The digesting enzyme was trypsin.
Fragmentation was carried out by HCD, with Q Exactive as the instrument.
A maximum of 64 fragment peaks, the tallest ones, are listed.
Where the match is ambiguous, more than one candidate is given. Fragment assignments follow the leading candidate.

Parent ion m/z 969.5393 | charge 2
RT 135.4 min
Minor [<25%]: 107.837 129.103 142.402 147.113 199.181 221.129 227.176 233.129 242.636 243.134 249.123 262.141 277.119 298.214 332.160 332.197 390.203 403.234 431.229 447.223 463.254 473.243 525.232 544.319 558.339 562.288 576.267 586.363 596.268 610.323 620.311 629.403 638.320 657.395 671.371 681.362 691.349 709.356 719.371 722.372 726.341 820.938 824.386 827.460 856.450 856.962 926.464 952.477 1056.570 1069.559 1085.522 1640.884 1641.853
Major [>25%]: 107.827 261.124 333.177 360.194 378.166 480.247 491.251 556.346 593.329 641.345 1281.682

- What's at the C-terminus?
  K, that is, lysine.

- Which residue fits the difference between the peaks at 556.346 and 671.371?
  The observed gap, 115.025, agrees with the residue mass of aspartate (D), 115.027.

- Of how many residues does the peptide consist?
  18 residues long.

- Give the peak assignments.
  147.11 [y1 +K] | 556.35 [y5] | 671.37 [y6 +D] | 827.46 [y8 +GV] | 1056.57 [y10 +TQ] | 1281.68 [y12 +PQ] | 641.35 [y12++] | 1640.88 [y15 +PYV] | 820.94 [y15++] | 856.45 [y16++ +A] | 227.18 [b2 +LL] | 298.21 [b3 +A] | 657.40 [b6 +PYV] | 129.10 [y1-H2O] | 199.18 [a2] | 629.40 [a6] | 332.16 [internal-APY] | 360.19 [internal-PYV] | 431.23 [internal-APYV]

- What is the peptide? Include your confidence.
  LLAPYVPQTQGVDPALQK [secure, 99%]

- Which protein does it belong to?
  Disco interacting B (DIP2B, A0A3Q2U035, Gallus gallus), residues 44 to 61.

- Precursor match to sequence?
  Referenced to the computed m/z of 969.5384, the error is +0.9 ppm.

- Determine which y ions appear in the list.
  y1, y5, y6, y8, y10, y12, y15 and y16.

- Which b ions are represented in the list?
  b2, b3 and b6.